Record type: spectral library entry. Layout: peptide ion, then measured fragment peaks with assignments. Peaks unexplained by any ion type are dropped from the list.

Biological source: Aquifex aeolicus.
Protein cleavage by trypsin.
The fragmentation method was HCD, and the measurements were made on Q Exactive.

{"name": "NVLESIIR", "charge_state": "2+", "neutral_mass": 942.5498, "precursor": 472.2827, "Mz": [175.119,185.165,186.124,201.124,213.160,214.118,215.139,243.133,271.176,288.202,309.192,312.156,327.204,330.165,401.288,415.255,443.248,488.318,599.351,617.361,712.430,713.419,730.444,829.512], "ab": [92,17,712,20,15,203,35,26,34,21,11,12,31,25,25,11,12,203,40,332,23,24,999,13], "annotation": ["y1","internal VL-CO","a2","internal SI","internal VL","b2","internal LE-CO","internal LE","y2-NH3","y2","b3-H2O","internal LES-H2O","b3","internal LES","y3","y7^2+","internal LESI","y4","y5-H2O","y5","y6-H2O","y6-NH3","y6","y7"]}
Match probability: 0.99

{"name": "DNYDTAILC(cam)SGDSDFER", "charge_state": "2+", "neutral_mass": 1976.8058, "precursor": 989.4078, "Mz": [175.119,230.076,270.107,278.113,288.120,304.162,376.119,393.140,401.202,451.231,491.142,508.172,592.195,609.217,653.291,662.243,663.226,680.253,775.329,793.341,825.339,912.371,1055.385,1072.400,1185.484,1298.558,1369.602,1470.643,1585.695], "ab": [160,229,32,38,59,41,37,98,34,187,64,49,74,76,156,124,168,193,57,110,128,278,67,650,999,389,273,115,104], "annotation": ["y1","b2","internal DTA-H2O","internal NY","internal DTA","y2","b3-NH3","b3","internal DTAI","y3","b4-NH3","b4","b5-NH3","b5","y5","b6-H2O","b6-NH3","b6","b7-H2O","b7","y7","y8","y9-NH3","y9","y10","y11","y12","y13","y14"]}
Match probability: 0.99

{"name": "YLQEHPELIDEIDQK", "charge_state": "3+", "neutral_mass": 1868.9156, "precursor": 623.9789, "Mz": [227.103,229.117,242.149,244.092,245.076,249.159,257.160,258.144,267.108,275.171,277.154,340.187,377.156,390.198,395.167,503.282,508.250,600.311,614.312,632.325,643.319,659.833,668.839,671.314,697.340,747.350,788.385,788.881,797.391,853.933,860.436,897.407,973.518,1010.492,1102.561,1199.613], "ab": [75,74,46,47,65,999,177,316,105,302,161,61,103,165,184,107,85,80,60,161,51,63,169,85,47,336,234,368,155,292,143,98,96,141,58,528], "annotation": ["internal PE","internal ID","internal LQ","internal DQ","internal DE","a2","y2-H2O","y2-NH3","internal EH","y2","b2","internal PEL","internal QEH-H2O","y3","internal QEH","y4","internal LQEH","y10^2+","y5-H2O","y5","a5","y11-H2O^2+","y11^2+","b5","internal PELIDE","y6","y13-H2O^2+","y13-NH3^2+","y13^2+","y14^2+","y7","b7","y8","b8","y9","y10"]}
Match probability: 0.99

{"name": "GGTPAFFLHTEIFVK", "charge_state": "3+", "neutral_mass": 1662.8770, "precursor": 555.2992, "Mz": [188.103,197.128,216.098,246.181,295.142,316.166,366.181,393.250,437.247,463.233,481.242,483.601,506.337,549.286,567.323,635.375,640.856,676.373,724.899,725.401,736.424,873.480,986.564,1133.641], "ab": [224,232,483,356,236,496,231,268,493,412,244,738,209,290,291,215,719,999,656,668,983,859,475,325], "annotation": ["a3","y3^2+","b3","y2","b4-H2O","internal PAF","b5-H2O","y3","y7^2+","internal PAFF","internal LHTE","y12^3+","y4","prec-H2O^3+","y9^2+","y5","y10^2+","y11^2+","y12^2+","y12^2+ isotope","y6","y7","y8","y9"]}
Match probability: 0.99

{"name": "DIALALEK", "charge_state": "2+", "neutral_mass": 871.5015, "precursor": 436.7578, "Mz": [201.123,229.118,256.165,258.144,276.155,300.156,389.238,460.276,573.360,644.397], "ab": [999,196,135,100,120,63,85,108,98,479], "annotation": ["a2","b2","internal ALA","y2-H2O","y2","b3","y3","y4","y5","y6"]}
Match probability: 0.99